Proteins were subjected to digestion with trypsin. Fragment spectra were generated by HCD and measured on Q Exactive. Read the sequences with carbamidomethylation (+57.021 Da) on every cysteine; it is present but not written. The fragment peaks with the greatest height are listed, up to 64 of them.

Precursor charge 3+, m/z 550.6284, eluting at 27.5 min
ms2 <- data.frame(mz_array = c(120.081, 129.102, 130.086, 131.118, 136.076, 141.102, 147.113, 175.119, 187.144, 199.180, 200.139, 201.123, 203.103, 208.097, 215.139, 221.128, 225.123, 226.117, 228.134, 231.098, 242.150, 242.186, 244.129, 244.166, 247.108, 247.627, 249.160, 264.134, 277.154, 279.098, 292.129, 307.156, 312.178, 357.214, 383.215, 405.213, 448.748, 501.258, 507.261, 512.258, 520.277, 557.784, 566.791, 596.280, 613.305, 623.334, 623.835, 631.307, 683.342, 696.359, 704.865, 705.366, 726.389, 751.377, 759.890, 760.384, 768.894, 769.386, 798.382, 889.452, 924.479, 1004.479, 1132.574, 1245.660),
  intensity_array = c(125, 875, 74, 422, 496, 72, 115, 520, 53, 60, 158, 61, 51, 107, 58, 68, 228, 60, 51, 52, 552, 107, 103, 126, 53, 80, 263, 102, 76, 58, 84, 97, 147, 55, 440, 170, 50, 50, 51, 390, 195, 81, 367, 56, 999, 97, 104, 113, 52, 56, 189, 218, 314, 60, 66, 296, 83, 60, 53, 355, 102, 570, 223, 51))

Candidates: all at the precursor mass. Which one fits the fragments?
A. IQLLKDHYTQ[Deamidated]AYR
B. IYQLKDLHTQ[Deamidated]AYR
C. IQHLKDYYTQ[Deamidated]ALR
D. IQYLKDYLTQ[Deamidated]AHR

Answer: D (IQYLKDYLTQ[Deamidated]AHR). Matched fragment ions of the b and y series: 4 for A, 10 for B, 4 for C and 18 for D.

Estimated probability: 99%
Assignments: immonium Y 136.076 | y1 175.119 | internal-LT-CO 187.144 | internal-TQ[Deamidated]-CO 203.103 | internal-LT 215.139 | b2-NH3 225.123 | internal-TQ[Deamidated] 231.098 | b2 242.150 | internal-LK 242.186 | internal-KD 244.129 | internal-YL-CO 249.160 | internal-QY-CO 264.134 | internal-YL 277.154 | internal-DY 279.098 | internal-QY 292.129 | y5^2+ 307.156 | y2 312.178 | internal-LKD 357.214 | y3 383.215 | b3 405.213 | y4 512.258 | internal-YLKD 520.277 | y9-H2O^2+ 557.784 | y9^2+ 566.791 | y5-NH3 596.280 | y5 613.305 | y10^2+ 623.334 | y10^2+ isotope 623.835 | y11^2+ 704.865 | y11^2+ isotope 705.366 | y6 726.389 | y12-H2O^2+ 759.890 | y12-NH3^2+ 760.384 | y12^2+ 768.894 | y7 889.452 | b7 924.479 | y8 1004.479 | y9 1132.574 | y10 1245.660